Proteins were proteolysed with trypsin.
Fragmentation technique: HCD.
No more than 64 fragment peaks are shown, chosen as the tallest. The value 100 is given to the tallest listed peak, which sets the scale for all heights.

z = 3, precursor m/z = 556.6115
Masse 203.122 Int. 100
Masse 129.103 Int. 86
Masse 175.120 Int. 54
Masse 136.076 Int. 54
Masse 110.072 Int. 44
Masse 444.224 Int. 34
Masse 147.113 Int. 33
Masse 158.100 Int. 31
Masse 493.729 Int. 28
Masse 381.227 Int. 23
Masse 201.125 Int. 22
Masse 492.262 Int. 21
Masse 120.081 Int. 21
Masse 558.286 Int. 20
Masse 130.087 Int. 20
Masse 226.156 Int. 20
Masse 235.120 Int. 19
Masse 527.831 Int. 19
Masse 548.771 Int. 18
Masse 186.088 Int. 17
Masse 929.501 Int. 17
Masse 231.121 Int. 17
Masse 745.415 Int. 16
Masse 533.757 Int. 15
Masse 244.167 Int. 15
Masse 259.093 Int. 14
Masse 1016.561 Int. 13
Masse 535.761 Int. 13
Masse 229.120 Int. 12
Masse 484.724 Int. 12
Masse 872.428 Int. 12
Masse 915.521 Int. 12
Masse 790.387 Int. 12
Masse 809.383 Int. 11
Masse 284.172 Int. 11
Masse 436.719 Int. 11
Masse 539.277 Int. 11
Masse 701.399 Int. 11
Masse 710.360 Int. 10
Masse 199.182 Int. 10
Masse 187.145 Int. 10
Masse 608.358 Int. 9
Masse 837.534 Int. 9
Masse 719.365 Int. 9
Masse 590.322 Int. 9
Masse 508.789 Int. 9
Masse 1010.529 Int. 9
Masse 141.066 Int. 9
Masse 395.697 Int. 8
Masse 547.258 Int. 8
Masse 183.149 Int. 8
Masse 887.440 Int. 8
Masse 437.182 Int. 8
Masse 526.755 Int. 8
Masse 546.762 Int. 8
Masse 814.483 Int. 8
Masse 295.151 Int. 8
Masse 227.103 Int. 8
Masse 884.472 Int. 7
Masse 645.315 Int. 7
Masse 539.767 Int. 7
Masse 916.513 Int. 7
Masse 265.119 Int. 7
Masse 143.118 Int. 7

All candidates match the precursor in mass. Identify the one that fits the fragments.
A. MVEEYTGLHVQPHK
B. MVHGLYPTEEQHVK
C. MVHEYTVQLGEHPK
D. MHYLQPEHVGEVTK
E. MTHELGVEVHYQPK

The answer is A, MVEEYTGLHVQPHK.

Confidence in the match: firm, 99%
Annotated peaks:
mz,ion
147.113,y1 +K
284.172,y2 +H
381.227,y3 +P
608.358,y5 +VQ
745.415,y6 +H
915.521,y8 +GL
1016.561,y9 +T
508.789,y9 2+
590.322,y10 2+ +Y
719.365,y12 2+ +EE
231.121,b2 +MV
129.103,y1-H2O
130.087,y1-NH3
492.262,y4-NH3
710.360,y12-H2O 2+
203.122,a2
110.072,imm. H
136.076,imm. Y